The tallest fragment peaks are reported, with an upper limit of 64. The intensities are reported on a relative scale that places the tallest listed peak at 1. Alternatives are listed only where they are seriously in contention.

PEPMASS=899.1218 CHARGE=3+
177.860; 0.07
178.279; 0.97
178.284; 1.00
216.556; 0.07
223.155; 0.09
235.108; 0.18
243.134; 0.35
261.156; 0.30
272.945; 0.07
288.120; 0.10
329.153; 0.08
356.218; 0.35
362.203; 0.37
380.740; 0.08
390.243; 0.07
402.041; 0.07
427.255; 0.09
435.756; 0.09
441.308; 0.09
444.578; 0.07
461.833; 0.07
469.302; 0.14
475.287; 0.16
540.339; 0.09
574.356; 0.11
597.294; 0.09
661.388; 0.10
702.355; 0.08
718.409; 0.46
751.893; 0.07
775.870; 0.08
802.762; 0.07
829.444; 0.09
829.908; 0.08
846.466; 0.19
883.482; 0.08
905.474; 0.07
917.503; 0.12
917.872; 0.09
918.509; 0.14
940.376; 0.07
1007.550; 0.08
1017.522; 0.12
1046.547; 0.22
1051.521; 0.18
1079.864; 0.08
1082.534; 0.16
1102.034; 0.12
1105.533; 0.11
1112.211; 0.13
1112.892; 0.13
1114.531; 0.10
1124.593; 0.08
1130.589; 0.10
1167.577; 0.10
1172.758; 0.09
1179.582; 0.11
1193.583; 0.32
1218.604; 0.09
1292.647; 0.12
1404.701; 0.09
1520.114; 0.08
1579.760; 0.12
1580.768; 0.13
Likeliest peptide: IELIASENFVSEAVM[+15.9949]EAQGSVLTNK (secure)
Molecular formula: C116H191N29O42S | Mass error: +0.5 ppm | Share of listed intensity explained: 45% | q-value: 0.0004 | Neutral mass: 2694.344 Da
What each peak is: b2 = 243.134, y2 = 261.156, internal ASE = 288.120, b3 = 356.218, y3 = 362.203, internal ELIA = 427.255, a4 = 441.308, b4 = 469.302, y4 = 475.287, b5 = 540.339, y5 = 574.356, y11(2+) = 597.294, y6 = 661.388, y7 = 718.409, y8-NH3 = 829.444, y8 = 846.466, y9 = 917.503, y9 iso1 = 918.509, b9 = 1017.522, y10 = 1046.547, y11 = 1193.583, y23-NH3(2+) = 1218.604, y12 = 1292.647, y15 = 1579.760, y15 iso1 = 1580.768

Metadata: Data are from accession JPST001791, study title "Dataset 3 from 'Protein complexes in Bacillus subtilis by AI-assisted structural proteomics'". The origin of the sample is Bacillus subtilis subsp. subtilis str. 168. Sample conditions: strain: 168; material: cells, soluble proteome; treatment: in-cell crosslinking with DSSO; extract: crosslinked peptides enriched by cation exchange and size exclusion chromatography. Digestion enzyme: trypsin. Spectra from Orbitrap Fusion Lumos.